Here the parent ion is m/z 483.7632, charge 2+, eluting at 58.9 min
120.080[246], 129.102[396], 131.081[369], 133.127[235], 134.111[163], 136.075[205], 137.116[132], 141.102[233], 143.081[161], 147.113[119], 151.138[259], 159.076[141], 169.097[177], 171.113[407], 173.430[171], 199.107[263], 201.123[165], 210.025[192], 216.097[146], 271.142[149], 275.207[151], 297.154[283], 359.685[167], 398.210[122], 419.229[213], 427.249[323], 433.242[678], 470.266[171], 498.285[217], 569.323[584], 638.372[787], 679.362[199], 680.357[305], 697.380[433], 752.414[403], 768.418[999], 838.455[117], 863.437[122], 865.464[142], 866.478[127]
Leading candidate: TPAQAAFEK(+4.03) (0.99)
Formula: C43H63[2H]4N11O14 | Monoisotopic mass: 965.5120 Da | Mass error: -0.2 ppm | Bonds covered: 7 of 8 | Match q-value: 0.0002 | From protein: Protein FAM32A (FAM32A, Q9Y421) | Residues: 59-67 | Species: Homo sapiens | Measured neutral mass: 965.512 Da
Assignments: 120.080 [F immonium]; 133.127 [y1-18]; 134.111 [y1-17]; 141.102 [internal-PA-28]; 143.081 [internal-AA]; 151.138 [y1]; 169.097 [internal-PA]; 171.113 [a2]; 199.107 [b2]; 271.142 [internal-AQA]; 297.154 [internal-PAQ]; 427.249 [y3]; 433.242 [y8^2]; 498.285 [y4]; 569.323 [y5]; 679.362 [y6-18]; 680.357 [y6-17]; 697.380 [y6]; 768.418 [y7]; 865.464 [y8]

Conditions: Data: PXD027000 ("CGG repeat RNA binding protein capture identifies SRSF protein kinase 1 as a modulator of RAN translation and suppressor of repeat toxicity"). Source organism: Homo sapiens. The sample: strain: HEK293T; material: cells; extract: FLAG pull-down of PP7-tagged RNA. The protein sample was treated with trypsin for digestion. Tandem mass spectra were obtained on Orbitrap Fusion by means of HCD fragmentation.